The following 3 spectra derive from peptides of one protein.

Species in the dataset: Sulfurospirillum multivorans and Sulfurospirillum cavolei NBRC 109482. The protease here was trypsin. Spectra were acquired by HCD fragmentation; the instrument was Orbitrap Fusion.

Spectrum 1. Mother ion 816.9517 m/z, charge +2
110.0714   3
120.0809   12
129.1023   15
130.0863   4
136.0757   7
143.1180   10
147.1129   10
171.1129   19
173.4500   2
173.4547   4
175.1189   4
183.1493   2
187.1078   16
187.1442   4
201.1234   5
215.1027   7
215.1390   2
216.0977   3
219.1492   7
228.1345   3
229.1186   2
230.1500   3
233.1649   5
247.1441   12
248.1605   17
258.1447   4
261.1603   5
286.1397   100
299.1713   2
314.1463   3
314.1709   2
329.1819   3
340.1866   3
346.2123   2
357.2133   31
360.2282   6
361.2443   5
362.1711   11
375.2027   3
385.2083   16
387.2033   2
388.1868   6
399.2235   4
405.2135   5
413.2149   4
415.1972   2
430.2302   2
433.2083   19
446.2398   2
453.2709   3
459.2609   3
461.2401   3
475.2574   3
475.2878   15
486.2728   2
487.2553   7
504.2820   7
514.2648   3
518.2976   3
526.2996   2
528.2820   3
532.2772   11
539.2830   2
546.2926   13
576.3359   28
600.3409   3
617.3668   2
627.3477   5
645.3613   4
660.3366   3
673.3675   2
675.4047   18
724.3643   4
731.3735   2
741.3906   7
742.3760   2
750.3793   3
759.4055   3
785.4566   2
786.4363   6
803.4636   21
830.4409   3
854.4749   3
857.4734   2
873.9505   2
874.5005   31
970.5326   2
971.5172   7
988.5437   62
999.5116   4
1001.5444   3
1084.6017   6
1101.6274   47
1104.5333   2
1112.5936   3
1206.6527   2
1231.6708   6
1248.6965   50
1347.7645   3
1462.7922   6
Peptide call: VADVFLNAQVTNITK [very high]
Assignments:
b3+: 286.1397
y9+: 988.5437
y11+: 1248.6965
y10+: 1101.6274
y8+: 874.5005
a4+: 357.2133
y5+: 576.3359
y7+: 803.4636
int(ADVF): 433.2083
b2+: 171.1129
y6+: 675.4047
y2+: 248.1605
b4+: 385.2083
int(DV-CO): 187.1078
y1-H2O+: 129.1023
y4+: 475.2878
int(VF): 247.1441
immonium F: 120.0809
b5+: 532.2772
int(DVF): 362.1711
a2+: 143.1180
y1+: 147.1129
a5+: 504.2820
y9-NH3+: 971.5172
int(VF-CO): 219.1492
int(DV): 215.1027
b7-H2O+: 741.3906
y7-NH3+: 786.4363
y13+: 1462.7922
y11-NH3+: 1231.6708
int(VFL): 360.2282
y10-NH3+: 1084.6017
int(VT): 201.1234
int(FL): 261.1603
b6-H2O+: 627.3477
int(FL-CO): 233.1649
y3+: 361.2443
a3+: 258.1447
int(IT-CO): 187.1442
b6+: 645.3613
y1-NH3+: 130.0863
int(NAQV): 413.2149
b5-H2O+: 514.2648
y12+: 1347.7645
int(FLN): 375.2027
int(DVFL): 475.2574
b8+: 830.4409
int(QVT): 329.1819
int(LN): 228.1345
int(NAQ): 314.1463
b7+: 759.4055
int(TN): 216.0977
y2-H2O+: 230.1500
b7-NH3+: 742.3760
a6+: 617.3668
int(IT): 215.1390
int(FLNA): 446.2398
int(LNA): 299.1713
y8-NH3+: 857.4734
y7-H2O+: 785.4566
y9-H2O+: 970.5326
int(TNIT): 430.2302

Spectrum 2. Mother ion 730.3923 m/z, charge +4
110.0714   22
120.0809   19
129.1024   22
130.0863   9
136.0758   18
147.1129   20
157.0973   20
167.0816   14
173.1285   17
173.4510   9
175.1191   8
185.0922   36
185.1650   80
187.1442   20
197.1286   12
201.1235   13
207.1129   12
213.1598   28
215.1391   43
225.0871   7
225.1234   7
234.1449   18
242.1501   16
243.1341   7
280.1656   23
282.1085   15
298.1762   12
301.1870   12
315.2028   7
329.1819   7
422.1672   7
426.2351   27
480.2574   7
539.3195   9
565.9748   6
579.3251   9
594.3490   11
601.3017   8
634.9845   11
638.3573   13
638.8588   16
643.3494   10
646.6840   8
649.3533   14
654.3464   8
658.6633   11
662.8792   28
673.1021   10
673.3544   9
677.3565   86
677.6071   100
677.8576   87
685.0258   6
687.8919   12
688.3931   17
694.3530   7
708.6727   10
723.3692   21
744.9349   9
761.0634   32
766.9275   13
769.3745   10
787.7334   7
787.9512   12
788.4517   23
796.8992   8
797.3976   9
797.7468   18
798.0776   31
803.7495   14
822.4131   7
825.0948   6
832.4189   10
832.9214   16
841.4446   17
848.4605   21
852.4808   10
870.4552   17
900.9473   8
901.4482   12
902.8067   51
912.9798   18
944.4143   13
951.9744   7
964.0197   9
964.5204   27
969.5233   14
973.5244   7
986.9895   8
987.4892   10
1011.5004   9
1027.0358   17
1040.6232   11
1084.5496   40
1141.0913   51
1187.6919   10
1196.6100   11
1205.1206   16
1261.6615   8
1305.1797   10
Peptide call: IVPSLQLDDLEYAHHFGGVRPQVISK [very high]
Assignments:
y24++++ isotope: 677.6071
y24++++ 2nd isotope: 677.8576
y24++++: 677.3565
a2+: 185.1650
y20++: 1141.0913
y24+++: 902.8067
y4-NH3++: 215.1391
y19++: 1084.5496
int(PS): 185.0922
y20+++: 761.0634
b2+: 213.1598
y12++: 662.8792
int(PSLQ): 426.2351
int(PSL-H2O): 280.1656
y1-H2O+: 129.1024
immonium H: 110.0714
y19+++: 723.3692
y15++: 848.4605
y1+: 147.1129
int(GV): 157.0973
immonium F: 120.0809
y16++: 912.9798
immonium Y: 136.0758
y2+: 234.1449
y18++: 1027.0358
y23+++: 870.4552
y22+++: 841.4446
int(SL-CO): 173.1285
int(LQ): 242.1501
y21++: 1205.1206
int(PS-H2O): 167.0816
y21+++: 803.7495
y17++: 969.5233
int(SL): 201.1235
y14++: 766.9275
int(PSL): 298.1762
int(VP): 197.1286
y10+: 1040.6232
y11++: 594.3490
y21-NH3++: 1196.6100
y23++: 1305.1797
y11+: 1187.6919
y1-NH3+: 130.0863
int(PSLQL): 539.3195
y17+++: 646.6840
y22++: 1261.6615
int(PSLQLD): 654.3464
int(SLQ): 329.1819
parent+++: 973.5244
int(LE-H2O): 225.1234
int(LE): 243.1341
y15+++: 565.9748
y18+++: 685.0258
b22+++: 825.0948
Likely interfering peptide: TLATHALSIFGDHQDVYAAR, 3+, precursor 729.37. Ions: y1+ 175.1191, y4+ 480.2574, y5+ 579.3251, y6+ 694.3530, y7+ 822.4131

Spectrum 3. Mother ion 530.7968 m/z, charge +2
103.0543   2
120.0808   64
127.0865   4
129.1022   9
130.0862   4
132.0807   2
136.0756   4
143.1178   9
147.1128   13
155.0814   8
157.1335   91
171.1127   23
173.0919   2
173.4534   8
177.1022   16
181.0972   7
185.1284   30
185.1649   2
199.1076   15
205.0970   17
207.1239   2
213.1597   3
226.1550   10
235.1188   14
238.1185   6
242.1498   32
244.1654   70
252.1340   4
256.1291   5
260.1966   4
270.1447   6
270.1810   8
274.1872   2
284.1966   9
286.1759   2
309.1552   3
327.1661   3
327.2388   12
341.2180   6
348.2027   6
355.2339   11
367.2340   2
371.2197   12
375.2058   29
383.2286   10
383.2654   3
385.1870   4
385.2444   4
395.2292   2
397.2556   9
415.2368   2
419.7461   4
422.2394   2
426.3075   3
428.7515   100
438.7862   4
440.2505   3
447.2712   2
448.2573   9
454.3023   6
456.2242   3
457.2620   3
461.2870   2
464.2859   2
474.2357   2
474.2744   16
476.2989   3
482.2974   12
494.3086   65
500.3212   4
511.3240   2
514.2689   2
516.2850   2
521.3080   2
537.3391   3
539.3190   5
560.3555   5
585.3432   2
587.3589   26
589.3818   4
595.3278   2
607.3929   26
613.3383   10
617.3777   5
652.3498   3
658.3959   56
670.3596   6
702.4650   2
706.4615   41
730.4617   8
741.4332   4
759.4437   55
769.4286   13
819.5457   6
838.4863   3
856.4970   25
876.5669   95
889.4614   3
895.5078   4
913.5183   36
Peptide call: FGPTALVMPK [very high]
Assignments:
y8++: 428.7515
y2+: 244.1654
immonium F: 120.0808
y6+: 658.3959
y7+: 759.4437
y9+: 913.5183
y3+: 375.2058
y5+: 587.3589
y8+: 856.4970
int(PT-CO): 171.1127
b2+: 205.0970
y4+: 474.2744
a2+: 177.1022
int(PT): 199.1076
y1+: 147.1128
int(PTALV): 482.2974
y7-H2O++: 371.2197
y2-H2O+: 226.1550
int(PTALVM): 613.3383
int(PTAL): 383.2286
int(ALV): 284.1966
y1-H2O+: 129.1022
y9-H2O++: 448.2573
int(GP): 155.0814
int(PT-H2O): 181.0972
int(PTA): 270.1447
int(GPT-H2O): 238.1185
int(GPT): 256.1291
int(GP-CO): 127.0865
int(PTA-H2O): 252.1340
b4-H2O+: 385.1870
int(TALV): 385.2444
y7-H2O+: 741.4332
y8-H2O++: 419.7461
y1-NH3+: 130.0862
y9-H2O+: 895.5078
y8-H2O+: 838.4863
int(GPTA): 327.1661
int(LV): 213.1597
y9++: 457.2620
b5-H2O+: 456.2242
int(LV-CO): 185.1649
b5+: 474.2357
int(TAL): 286.1759
int(ALVM): 415.2368
int(TA): 173.0919
Likely interfering peptide: AIGLVLPHLK, 2+, precursor 530.85. Ions: b2+ 185.1284, b3+ 242.1498, y2+ 260.1966, b4+ 355.2339, y3+ 397.2556, b5+ 454.3023, y4+ 494.3086, y5+ 607.3929, y6+ 706.4615, y7+ 819.5457, y8+ 876.5669

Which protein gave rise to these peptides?
malate dehydrogenase (quinone) (mqo, A0AA86ALZ3, Sulfurospirillum multivorans).

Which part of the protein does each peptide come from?
VADVFLNAQVTNITK (187-201), FGPTALVMPK (289-298), IVPSLQLDDLEYAHHFGGVRPQVISK (360-385).

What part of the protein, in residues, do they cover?
Sequence coverage: 51/446 residues, 11%.